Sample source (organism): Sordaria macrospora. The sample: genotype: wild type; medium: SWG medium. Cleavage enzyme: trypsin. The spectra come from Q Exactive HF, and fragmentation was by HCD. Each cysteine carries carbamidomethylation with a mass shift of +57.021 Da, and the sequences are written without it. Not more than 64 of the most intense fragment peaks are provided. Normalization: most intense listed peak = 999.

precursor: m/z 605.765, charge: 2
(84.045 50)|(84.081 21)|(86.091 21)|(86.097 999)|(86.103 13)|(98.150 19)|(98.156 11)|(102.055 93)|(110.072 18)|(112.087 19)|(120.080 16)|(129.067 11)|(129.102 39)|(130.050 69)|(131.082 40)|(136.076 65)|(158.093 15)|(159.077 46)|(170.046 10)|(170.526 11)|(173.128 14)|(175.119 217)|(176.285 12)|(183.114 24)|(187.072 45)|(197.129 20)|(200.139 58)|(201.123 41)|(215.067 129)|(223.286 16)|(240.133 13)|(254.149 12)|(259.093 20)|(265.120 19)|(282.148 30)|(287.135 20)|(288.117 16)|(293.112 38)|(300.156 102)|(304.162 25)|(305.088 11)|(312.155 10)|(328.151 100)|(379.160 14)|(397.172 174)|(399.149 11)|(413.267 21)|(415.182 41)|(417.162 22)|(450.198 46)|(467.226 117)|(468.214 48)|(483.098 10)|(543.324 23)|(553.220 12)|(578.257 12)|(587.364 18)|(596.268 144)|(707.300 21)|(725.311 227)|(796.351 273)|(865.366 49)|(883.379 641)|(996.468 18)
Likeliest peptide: (+27.99)-GEISAEEYER
Certainty: good
PTMs: formylation on the N-terminus | Molecular formula: C50H75N13O22 | Theoretical neutral mass: 1209.5150 Da | Matched intensity: 88% | Cleavages seen: 8 of 9 | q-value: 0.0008
Fragment matches: 175.119 = y1 | 304.162 = y2 | 467.226 = y3 | 596.268 = y4 | 725.311 = y5 | 796.351 = y6 | 883.379 = y7 | 996.468 = y8 | 215.067 = b2 | 328.151 = b3 | 415.182 = b4 | 158.093 = y1-NH3 | 287.135 = y2-NH3 | 450.198 = y3-NH3 | 578.257 = y4-H2O | 707.300 = y5-H2O | 865.366 = y7-H2O | 397.172 = b4-H2O | 468.214 = b5-H2O | 187.072 = a2 | 300.156 = a3 | 131.082 = SA-CO internal | 159.077 = SA internal | 173.128 = IS-CO internal | 183.114 = IS-H2O internal | 201.123 = IS internal | 259.093 = EE internal | 265.120 = EY-CO internal | 288.117 = SAE internal | 293.112 = EY internal | 417.162 = SAEE internal | 84.045 = immonium E-H2O | 86.097 = immonium L/I | 102.055 = immonium E | 112.087 = immonium R-NH3 | 136.076 = immonium Y